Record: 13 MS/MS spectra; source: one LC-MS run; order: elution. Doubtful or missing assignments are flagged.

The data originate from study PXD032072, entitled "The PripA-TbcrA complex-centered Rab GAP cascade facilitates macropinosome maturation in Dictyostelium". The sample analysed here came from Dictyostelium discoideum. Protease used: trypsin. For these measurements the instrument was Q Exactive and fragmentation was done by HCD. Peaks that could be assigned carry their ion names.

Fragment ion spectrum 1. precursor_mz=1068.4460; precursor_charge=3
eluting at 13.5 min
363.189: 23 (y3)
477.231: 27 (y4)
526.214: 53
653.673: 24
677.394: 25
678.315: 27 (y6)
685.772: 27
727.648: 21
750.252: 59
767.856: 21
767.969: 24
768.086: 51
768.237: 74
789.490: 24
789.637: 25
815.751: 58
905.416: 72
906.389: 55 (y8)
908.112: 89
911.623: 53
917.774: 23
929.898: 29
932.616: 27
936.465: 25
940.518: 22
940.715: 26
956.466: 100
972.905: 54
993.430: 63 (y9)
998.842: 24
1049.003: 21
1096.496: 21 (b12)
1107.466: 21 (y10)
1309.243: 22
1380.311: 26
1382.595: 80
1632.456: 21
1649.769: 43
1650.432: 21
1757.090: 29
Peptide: GGGSGIHTNSNNNNNSN(deam)NNNNNSNNNSNTDK (prob. 5%) or GGGSGIHTNSNNNNNSNNNNNNSNNNSNTDK selected as M+1 (prob. 5%) or GGGSGIHTNSNNNNNSNN(deam)NNNNSNNNSNTDK (prob. 5%) or GGGSGIHTNSNNNNNSNNN(deam)NNNSNNNSNTDK (prob. 5%) or another sequence or form (prob. 80%)

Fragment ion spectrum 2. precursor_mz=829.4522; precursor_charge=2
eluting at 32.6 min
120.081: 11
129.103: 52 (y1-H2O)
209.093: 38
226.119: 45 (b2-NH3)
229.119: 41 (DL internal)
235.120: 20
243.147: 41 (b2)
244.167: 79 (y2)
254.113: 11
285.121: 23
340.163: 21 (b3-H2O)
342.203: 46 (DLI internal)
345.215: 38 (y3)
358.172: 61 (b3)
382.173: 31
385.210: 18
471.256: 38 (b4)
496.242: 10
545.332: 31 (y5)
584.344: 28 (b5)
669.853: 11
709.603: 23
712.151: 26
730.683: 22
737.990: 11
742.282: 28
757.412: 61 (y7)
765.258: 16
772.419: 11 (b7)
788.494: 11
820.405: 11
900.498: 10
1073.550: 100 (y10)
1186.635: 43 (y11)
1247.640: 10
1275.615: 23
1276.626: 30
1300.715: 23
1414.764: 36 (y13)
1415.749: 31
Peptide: NKDLISTQPDSITPK selected as M+1 (prob. 99%)
Mods: none
Explained intensity: 63%
Bond coverage: 9 of 14

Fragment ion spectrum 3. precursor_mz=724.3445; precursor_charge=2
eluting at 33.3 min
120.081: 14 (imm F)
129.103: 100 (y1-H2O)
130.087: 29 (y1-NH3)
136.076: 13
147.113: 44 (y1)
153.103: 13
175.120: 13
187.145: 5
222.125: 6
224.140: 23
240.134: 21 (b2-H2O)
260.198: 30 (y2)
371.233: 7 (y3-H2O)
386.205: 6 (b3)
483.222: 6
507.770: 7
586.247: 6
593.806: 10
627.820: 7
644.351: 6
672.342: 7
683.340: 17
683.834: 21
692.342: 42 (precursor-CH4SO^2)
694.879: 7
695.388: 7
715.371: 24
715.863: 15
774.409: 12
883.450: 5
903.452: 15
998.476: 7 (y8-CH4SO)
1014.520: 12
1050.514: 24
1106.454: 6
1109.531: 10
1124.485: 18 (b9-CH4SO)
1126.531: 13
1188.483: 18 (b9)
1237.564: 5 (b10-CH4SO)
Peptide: EKQDLM(ox)EFEIK with a sodium ion in place of a proton (+21.982 Da); the site is not settled (prob. 40%) or another sequence or form (prob. 60%)

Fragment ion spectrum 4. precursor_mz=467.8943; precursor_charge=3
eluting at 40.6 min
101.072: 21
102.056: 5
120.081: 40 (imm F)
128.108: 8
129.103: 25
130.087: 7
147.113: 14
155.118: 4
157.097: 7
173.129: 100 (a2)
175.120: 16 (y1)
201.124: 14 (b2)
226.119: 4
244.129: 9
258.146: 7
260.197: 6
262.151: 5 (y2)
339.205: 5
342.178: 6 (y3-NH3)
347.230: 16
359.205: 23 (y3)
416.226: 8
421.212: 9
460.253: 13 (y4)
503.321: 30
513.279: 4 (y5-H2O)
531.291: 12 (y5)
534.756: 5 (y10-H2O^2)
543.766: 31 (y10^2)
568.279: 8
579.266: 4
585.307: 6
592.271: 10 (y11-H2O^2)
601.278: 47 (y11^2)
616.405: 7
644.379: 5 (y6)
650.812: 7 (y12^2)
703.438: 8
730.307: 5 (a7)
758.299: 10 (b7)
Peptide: TVDSGFELATPSR, carrying a sodium ion in place of a proton (+21.982 Da) at an undetermined site (prob. 90%)

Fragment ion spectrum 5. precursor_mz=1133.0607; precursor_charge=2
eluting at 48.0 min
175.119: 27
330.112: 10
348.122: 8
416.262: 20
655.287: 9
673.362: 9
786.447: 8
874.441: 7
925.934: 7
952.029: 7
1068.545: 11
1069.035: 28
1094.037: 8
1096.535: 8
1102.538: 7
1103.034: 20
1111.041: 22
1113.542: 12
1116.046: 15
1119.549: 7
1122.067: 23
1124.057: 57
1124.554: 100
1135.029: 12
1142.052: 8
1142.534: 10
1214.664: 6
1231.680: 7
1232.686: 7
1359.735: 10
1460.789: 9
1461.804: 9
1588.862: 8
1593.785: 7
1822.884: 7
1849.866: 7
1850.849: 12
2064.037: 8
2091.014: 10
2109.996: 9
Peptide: unidentified

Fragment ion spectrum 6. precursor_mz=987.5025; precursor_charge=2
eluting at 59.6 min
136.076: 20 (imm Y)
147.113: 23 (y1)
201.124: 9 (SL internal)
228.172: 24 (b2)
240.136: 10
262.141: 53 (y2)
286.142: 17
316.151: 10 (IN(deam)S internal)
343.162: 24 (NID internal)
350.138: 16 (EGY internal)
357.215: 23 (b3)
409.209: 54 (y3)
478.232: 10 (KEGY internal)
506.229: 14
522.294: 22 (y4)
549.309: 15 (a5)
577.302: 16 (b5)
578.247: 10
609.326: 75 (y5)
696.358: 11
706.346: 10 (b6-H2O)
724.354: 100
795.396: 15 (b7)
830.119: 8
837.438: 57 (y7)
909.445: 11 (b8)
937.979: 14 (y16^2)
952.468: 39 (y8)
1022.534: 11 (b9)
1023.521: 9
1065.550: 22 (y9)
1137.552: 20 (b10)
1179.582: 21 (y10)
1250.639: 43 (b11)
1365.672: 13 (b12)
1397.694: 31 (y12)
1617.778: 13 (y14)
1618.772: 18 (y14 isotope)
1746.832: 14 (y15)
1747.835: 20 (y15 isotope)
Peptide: VKEGYFANIDIN(deam)SLFDK (prob. 99%)
Mods: deamidation on N12
Error: +6.2 ppm
Explained intensity: 81%
Bond coverage: 14 of 16

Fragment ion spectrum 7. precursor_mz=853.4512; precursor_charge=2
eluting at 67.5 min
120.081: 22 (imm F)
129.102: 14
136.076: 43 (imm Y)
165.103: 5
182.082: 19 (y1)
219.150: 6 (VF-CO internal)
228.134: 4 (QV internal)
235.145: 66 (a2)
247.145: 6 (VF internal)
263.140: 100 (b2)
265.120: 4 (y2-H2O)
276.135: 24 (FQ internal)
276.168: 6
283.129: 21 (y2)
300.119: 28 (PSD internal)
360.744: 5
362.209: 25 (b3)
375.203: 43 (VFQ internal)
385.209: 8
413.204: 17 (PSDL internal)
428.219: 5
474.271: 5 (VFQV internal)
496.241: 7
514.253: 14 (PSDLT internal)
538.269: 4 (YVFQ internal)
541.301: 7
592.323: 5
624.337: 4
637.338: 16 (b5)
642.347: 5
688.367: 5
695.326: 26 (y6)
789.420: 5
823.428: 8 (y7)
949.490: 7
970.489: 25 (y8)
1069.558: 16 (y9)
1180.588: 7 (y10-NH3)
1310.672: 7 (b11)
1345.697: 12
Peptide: VYVFQVFKPSDLTY (prob. 99%)
Mods: none
Error: +6.8 ppm
Explained intensity: 85%
Bond coverage: 9 of 13

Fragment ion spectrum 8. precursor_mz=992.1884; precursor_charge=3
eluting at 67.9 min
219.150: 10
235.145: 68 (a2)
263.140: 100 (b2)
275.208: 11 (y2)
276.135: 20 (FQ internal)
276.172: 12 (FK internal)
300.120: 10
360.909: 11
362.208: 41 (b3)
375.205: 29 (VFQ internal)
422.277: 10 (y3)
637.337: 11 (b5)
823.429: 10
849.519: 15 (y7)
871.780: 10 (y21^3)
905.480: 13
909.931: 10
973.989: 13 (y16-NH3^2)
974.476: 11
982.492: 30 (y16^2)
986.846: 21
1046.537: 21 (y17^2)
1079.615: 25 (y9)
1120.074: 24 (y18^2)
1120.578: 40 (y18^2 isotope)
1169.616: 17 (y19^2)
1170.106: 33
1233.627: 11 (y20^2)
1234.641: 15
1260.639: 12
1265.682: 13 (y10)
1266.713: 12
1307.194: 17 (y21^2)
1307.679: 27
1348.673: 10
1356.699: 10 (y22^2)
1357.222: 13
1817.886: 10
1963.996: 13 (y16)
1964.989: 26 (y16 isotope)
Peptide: VYVFQVFKPSDLTYWTEGLKEFKK with a sodium ion in place of a proton (+21.982 Da); the site is not settled (prob. 90%)

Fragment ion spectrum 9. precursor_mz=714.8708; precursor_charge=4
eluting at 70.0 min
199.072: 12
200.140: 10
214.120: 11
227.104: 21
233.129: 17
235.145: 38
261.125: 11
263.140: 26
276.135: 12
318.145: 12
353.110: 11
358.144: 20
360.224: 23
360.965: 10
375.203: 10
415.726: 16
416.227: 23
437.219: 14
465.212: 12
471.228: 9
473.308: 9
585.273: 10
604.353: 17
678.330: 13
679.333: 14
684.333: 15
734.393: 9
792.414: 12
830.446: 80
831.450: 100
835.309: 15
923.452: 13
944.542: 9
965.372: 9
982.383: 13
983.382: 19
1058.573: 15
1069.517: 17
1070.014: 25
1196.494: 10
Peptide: no peptide assigned

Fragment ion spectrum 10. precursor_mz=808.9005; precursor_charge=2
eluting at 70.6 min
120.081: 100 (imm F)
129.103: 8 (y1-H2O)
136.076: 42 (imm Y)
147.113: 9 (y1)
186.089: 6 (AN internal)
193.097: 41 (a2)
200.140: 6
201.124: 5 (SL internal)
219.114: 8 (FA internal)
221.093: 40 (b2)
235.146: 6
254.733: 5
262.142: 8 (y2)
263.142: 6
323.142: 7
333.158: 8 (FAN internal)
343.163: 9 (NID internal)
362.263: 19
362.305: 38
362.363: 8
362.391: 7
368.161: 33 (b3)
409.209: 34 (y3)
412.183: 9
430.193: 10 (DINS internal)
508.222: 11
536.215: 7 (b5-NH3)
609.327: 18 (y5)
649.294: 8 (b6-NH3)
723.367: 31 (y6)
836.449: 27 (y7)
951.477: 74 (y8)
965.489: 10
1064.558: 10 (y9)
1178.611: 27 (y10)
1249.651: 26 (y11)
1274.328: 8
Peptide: GYFANIDINSLFDK (prob. 90%)
Mods: none
Error: -1.1 ppm
Explained intensity: 81%
Bond coverage: 11 of 13

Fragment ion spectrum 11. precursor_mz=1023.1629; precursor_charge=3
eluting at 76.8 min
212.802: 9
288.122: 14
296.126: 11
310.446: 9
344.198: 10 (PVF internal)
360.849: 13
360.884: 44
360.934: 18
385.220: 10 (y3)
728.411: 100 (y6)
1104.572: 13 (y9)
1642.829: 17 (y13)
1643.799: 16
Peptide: ETTGEPVFFSGDGVFYDINYVPVFTHK selected as M+2 (prob. 60%) or another sequence or form (prob. 40%)

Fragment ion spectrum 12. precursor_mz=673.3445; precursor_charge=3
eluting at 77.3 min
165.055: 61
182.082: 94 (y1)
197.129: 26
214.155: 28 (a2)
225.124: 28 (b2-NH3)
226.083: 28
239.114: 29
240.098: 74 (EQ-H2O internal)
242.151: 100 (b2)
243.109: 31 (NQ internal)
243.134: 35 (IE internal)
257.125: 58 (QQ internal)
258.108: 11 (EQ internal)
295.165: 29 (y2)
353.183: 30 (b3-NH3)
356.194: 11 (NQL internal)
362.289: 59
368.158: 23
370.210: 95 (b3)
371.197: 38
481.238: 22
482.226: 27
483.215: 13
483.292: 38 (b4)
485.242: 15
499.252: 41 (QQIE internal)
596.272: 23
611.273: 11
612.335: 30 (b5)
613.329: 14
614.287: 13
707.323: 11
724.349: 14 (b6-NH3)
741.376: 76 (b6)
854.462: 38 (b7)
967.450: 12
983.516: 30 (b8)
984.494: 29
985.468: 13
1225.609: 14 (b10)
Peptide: IQQIEELENQLEQQLY (prob. 99%)
Mods: none
Error: +5.6 ppm
Explained intensity: 66%
Bond coverage: 10 of 15

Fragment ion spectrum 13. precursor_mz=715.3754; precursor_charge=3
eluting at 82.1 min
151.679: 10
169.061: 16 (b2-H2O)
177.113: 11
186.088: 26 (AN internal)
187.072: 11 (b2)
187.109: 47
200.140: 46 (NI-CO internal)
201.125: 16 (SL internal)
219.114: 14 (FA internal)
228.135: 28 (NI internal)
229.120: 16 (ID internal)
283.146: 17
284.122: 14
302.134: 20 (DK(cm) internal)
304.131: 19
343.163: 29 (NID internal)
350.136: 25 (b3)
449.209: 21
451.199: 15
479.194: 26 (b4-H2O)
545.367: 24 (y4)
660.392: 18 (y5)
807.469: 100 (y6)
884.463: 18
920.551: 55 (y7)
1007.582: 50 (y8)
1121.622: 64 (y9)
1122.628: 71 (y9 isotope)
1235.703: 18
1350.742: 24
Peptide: EGYFANIDINSLFDK(cm)VIK (prob. 30%) or EGYFANIDINSLFDKVIK(cm) (prob. 10%) or another sequence or form (prob. 60%)